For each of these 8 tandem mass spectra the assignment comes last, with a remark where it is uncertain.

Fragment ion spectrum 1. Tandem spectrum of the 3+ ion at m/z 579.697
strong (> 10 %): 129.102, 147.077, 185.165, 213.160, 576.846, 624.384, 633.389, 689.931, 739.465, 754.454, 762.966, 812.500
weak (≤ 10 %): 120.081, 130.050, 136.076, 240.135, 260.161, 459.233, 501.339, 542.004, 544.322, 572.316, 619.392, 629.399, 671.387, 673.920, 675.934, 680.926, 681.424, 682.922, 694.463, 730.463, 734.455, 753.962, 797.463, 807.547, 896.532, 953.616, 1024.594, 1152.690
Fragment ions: 147.077 is y1, 260.161 is y2, 501.339 is y4, 629.399 is y5, 953.616 is y8, 734.455 is y13 2+, 762.966 is y14 2+, 812.500 is y15 2+, 542.004 is y15 3+, 213.160 is b2, 671.387 is b7, 682.922 is b13 2+, 739.465 is b14 2+, 130.050 is y1-NH3, 753.962 is y14-H2O 2+, 754.454 is y14-NH3 2+, 673.920 is b13-H2O 2+, 730.463 is b14-H2O 2+, 185.165 is a2, 694.463 is int. PKVQKL
Call: LVGGSTRIPKVQKLLQ - high
Chemical formula: C78H141N23O21 | Theoretical neutral mass: 1736.0672 Da | Observed mass: 1736.069 Da | Termini: one end was not made by the enzyme | Order not fixed by the main ion series: G4-R7, P9-V11

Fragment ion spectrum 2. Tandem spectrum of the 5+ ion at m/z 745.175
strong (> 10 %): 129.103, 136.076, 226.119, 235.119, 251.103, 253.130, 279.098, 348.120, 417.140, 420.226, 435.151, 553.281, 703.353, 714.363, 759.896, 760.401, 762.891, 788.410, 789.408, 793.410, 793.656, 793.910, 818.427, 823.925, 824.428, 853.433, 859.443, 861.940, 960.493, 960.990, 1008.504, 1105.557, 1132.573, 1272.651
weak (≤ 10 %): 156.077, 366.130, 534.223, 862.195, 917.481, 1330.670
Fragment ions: 156.077 is y1, 253.130 is y2, 703.353 is y6, 1008.504 is y9, 1105.557 is y10, 553.281 is y10 2+, 1330.670 is y12, 714.363 is y13 2+, 762.891 is y14 2+, 279.098 is b2, 366.130 is b3, 235.119 is y2-H2O, 348.120 is b3-H2O, 435.151 is b4-H2O, 534.223 is b5-H2O, 251.103 is a2, 226.119 is int. QP, 420.226 is int. QPPP, 136.076 is imm(Y)
Call: DYSSVPAGRSATFAPPHTGVAQPPPQPPHAPQPQPH - fairly high
Chemical formula: C167H245N49O49 | Theoretical neutral mass: 3720.8186 Da | Observed mass: 3720.839 Da | Termini: one end was not made by the enzyme | Order not fixed by the main ion series: D1-Y2, S4-Q22, P25-Q26, P28-A30, P31-Q34

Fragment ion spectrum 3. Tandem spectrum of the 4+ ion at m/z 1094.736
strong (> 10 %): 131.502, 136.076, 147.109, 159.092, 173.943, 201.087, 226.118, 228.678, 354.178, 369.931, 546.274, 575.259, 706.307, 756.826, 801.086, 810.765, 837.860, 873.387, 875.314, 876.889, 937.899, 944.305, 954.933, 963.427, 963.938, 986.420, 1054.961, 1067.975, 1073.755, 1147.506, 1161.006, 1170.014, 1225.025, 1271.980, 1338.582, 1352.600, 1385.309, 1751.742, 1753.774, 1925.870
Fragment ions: 575.259 is y6, 1352.600 is y13, 1925.870 is y18, 963.427 is y18 2+, 837.860 is b13 2+, 873.387 is b14 2+, 937.899 is b15 2+, 986.420 is b16 2+, 1067.975 is b17 2+, 1161.006 is b18 2+, 1225.025 is b19 2+, 954.933 is y18-NH3 2+, 201.087 is int. AE, 226.118 is int. QP, 354.178 is int. QPQ, 136.076 is imm(Y), 159.092 is imm(W)
Call: DEWQRTEEHAQTYAEPYWQPQQGYGYSQGEREAAEVG via the M+2 peak - fairly high
Chemical formula: C191H265N53O67 | Theoretical neutral mass: 4372.8958 Da | Observed mass: 4374.915 Da (M+2 peak) | Order not fixed by the main ion series: D1-Y13, P20-Y24, G25-R31, E32-G37

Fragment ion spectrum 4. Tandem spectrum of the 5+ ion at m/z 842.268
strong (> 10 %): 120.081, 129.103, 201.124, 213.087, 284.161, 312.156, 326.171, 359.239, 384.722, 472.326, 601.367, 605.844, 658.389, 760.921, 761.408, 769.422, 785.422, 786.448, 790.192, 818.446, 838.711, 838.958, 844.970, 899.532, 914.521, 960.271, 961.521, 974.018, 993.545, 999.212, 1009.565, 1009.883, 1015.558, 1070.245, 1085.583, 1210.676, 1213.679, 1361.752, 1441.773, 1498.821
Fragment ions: 359.239 is y3, 472.326 is y4, 601.367 is y5, 658.389 is y6, 786.448 is y7, 899.532 is y8, 1210.676 is y11, 605.844 is y11 2+, 1361.752 is b13, 914.521 is b17 2+, 1441.773 is b26 2+, 961.521 is b26 3+, 999.212 is b27 3+, 769.422 is y7-NH3, 384.722 is y7-H2O 2+, 785.422 is b15-NH3 2+, 213.087 is int. PD, 312.156 is int. PDV, 326.171 is int. IPD
Call: DALNGPEIKNLPVPQKIPKLEEPTMEIPDVLQGEIARL via the M+2 peak - fairly high
Chemical formula: C188H314N48O58S | Theoretical neutral mass: 4204.2817 Da | Observed mass: 4206.304 Da (M+2 peak) | Order not fixed by the main ion series: D1-V13, P14-I17, P18-E26, P28-V30, A36-L38

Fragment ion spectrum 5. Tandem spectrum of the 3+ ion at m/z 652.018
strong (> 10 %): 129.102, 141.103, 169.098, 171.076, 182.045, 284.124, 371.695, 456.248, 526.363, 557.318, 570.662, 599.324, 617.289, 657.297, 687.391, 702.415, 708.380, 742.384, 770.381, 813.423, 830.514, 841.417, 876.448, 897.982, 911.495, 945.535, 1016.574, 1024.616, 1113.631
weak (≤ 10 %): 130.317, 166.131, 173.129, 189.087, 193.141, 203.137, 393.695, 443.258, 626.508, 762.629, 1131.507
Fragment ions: 203.137 is y2, 702.415 is y6, 830.514 is y7, 945.535 is y8, 1016.574 is y9, 1113.631 is y10, 557.318 is y10 2+, 570.662 is y17 3+, 657.297 is b7, 770.381 is b8, 841.417 is b9, 876.448 is b17 2+, 911.495 is y18-NH3 2+, 742.384 is a8, 813.423 is a9, 141.103 is int. AP-CO, 169.098 is int. AP, 284.124 is int. PAD
Call: DEARGAGLAPADKTRLEAL - fairly high
Chemical formula: C82H140N26O29 | Theoretical neutral mass: 1953.0280 Da | Observed mass: 1953.032 Da | Termini: one end was not made by the enzyme | Order not fixed by the main ion series: D1-E2, A3-G7, T14-E17, A18-L19

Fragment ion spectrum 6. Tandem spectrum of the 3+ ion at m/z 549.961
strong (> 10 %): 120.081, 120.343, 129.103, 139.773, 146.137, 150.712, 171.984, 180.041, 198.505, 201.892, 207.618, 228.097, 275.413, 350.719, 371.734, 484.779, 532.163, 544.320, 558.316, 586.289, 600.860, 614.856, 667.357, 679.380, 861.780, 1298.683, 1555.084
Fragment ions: 586.289 is b5, 484.779 is b8 2+, 558.316 is b9 2+, 614.856 is b10 2+, 679.380 is b11 2+, 120.081 is imm(F)
Call: KDVNELLRFIESNA - fairly high
Chemical formula: C72H118N20O24 | Theoretical neutral mass: 1646.8628 Da | Observed mass: 1646.861 Da | Termini: one end was not made by the enzyme | Order not fixed by the main ion series: K1-E5, L6-R8, S12-A14

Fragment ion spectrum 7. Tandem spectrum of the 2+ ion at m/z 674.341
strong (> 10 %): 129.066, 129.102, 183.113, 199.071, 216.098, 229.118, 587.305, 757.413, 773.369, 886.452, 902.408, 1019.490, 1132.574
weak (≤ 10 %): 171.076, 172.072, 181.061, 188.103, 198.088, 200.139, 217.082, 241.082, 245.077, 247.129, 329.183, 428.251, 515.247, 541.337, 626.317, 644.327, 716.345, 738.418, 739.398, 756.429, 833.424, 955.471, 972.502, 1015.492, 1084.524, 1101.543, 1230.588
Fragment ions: 247.129 is y2, 833.424 is y7, 1019.490 is y9, 1132.574 is y10, 216.098 is b2, 329.183 is b3, 515.247 is b5, 756.429 is b7, 972.502 is b9, 1101.543 is b10, 1230.588 is b11, 229.118 is y2-H2O, 198.088 is b2-H2O, 199.071 is b2-NH3, 626.317 is b6-NH3, 738.418 is b7-H2O, 739.398 is b7-NH3, 955.471 is b9-NH3, 1084.524 is b10-NH3, 188.103 is a2, 217.082 is int. TD, 245.077 is int. DE, 428.251 is int. LGEK
Call: TNLGEKLTDEEV - fairly high
Chemical formula: C56H94N14O24 | Theoretical neutral mass: 1346.6565 Da | Observed mass: 1346.667 Da | Termini: one end was not made by the enzyme | Order not fixed by the main ion series: T1-N2, G4-E5, K6-L7, T8-D9

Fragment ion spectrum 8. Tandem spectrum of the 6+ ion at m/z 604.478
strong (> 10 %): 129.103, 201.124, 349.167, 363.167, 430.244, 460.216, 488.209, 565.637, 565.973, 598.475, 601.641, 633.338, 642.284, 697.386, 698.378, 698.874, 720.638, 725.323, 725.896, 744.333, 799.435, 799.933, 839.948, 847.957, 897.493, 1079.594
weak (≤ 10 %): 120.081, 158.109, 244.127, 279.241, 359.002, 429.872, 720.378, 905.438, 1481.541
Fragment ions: 1079.594 is y9, 633.338 is y10 2+, 697.386 is y11 2+, 725.896 is y12 2+, 799.435 is y13 2+, 847.957 is y14 2+, 565.637 is y14 3+, 897.493 is y15 2+, 488.209 is b4, 642.284 is b6, 725.323 is b7-H2O, 363.167 is b7-H2O 2+, 905.438 is b18-NH3 2+, 460.216 is a4, 430.244 is int. PFGK, 120.081 is imm(F), 565.973 is y14 3+ iso1, 799.933 is y13 2+ iso1
Call: DRSEPGTSGESKPKNNAAVPFGKWTATNRKEFL via the M+2 peak - medium
Observed mass: 3620.824 Da (M+2 peak)

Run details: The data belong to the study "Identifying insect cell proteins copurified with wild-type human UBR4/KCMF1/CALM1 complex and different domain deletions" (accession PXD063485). organism=Trichoplusia ni. Complexes overexpressed in High Five cells, purified by HisTrap and size-exclusion chromatography; in-solution urea denaturation, DTT/IAA, digestion with trypsin, LysC or AspN (semi-specific N-terminal search); Orbitrap Exploris 480. Sample conditions: strain: High Five cells; material: purified recombinant human UBR4/KCMF1/CALM1 complex with copurified insect proteins; extract: HisTrap affinity and size-exclusion purification. Digest: Asp-N. Precursors were fragmented using HCD; instrument: Orbitrap Exploris 480.